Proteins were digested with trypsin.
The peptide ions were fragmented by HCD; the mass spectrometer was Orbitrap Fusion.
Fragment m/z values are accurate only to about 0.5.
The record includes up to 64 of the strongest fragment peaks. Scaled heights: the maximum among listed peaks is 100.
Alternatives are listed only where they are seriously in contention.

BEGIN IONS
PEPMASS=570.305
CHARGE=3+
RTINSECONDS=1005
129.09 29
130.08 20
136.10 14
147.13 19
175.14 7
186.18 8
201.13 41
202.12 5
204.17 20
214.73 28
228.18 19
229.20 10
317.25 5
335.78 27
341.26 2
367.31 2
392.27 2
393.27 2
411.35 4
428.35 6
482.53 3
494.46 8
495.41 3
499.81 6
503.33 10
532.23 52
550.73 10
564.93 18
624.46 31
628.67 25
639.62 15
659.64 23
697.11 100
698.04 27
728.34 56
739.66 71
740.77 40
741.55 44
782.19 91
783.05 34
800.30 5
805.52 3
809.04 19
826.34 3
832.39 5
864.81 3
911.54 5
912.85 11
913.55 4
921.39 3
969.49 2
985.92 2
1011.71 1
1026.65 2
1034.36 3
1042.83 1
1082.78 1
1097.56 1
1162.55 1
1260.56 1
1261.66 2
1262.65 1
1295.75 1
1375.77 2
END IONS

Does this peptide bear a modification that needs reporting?
None to report.

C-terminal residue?
The residue is lysine (K).

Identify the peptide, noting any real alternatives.
DLYTTGRRESVNLGK (secure, 99%)

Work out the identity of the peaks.
697.11 b12(2+), 782.19 b14(2+), 532.23 y14(3+), 201.13 a2, 129.09 y1-H2O, 659.64 y12(2+), 204.17 y2, 147.13 y1, 639.62 b11(2+), 136.10 Imm-Y, 186.18 y2-H2O, 494.46 y13(3+), 317.25 y3, 482.53 b8(2+), 1375.77 b12-NH3, 392.27 b3